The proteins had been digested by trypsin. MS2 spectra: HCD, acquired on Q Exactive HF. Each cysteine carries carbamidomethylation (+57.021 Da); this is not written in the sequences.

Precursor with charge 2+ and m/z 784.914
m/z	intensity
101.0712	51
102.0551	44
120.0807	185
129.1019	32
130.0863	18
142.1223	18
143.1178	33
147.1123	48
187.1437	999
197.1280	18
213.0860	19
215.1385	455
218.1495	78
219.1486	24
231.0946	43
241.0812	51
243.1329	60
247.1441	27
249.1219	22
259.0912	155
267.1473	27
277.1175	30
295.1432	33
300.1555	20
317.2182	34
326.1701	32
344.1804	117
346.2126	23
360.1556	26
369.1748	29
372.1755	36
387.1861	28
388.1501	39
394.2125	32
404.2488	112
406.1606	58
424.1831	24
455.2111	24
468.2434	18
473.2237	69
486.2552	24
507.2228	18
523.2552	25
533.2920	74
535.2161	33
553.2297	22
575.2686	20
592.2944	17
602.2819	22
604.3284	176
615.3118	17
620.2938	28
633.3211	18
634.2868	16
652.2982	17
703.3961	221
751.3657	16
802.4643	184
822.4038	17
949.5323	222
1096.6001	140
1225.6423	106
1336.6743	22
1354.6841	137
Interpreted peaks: 147.1123 -> y1 | 218.1495 -> y2 | 317.2182 -> y3 | 404.2488 -> y4 | 533.2920 -> y5 | 604.3284 -> y6 | 703.3961 -> y7 | 802.4643 -> y8 | 949.5323 -> y9 | 1096.6001 -> y10 | 1225.6423 -> y11 | 1354.6841 -> y12 | 215.1385 -> b2 | 344.1804 -> b3 | 473.2237 -> b4 | 620.2938 -> b5 | 129.1019 -> y1-18 | 130.0863 -> y1-17 | 1336.6743 -> y12-18 | 197.1280 -> b2-18 | 326.1701 -> b3-18 | 455.2111 -> b4-18 | 602.2819 -> b5-18 | 187.1437 -> a2 | 592.2944 -> a5 | 219.1486 -> int. FV-28 | 231.0946 -> int. EE-28 | 241.0812 -> int. EE-18 | 243.1329 -> int. LE | 247.1441 -> int. FV | 249.1219 -> int. EF-28 | 259.0912 -> int. EE | 267.1473 -> int. FF-28 | 277.1175 -> int. EF | 295.1432 -> int. FF | 300.1555 -> int. VAE | 346.2126 -> int. FVV | 372.1755 -> int. LEE | 387.1861 -> int. VAES | 388.1501 -> int. EEF-18 | 394.2125 -> int. FFV | 406.1606 -> int. EEF | 424.1831 -> int. EFF | 523.2552 -> int. EFFV | 553.2297 -> int. EEFF | 102.0551 -> Imm-E | 120.0807 -> Imm-F
Putative peptide: TLEEFFVVAESVAK
Chance of being right: 0.99
Also possible: none found
Modified residues: none; Elemental formula: C73H113N15O23; Monoisotopic mass: 1567.8134 Da; Share of listed intensity explained: 92%; Residues the ladder does not order: T1-L2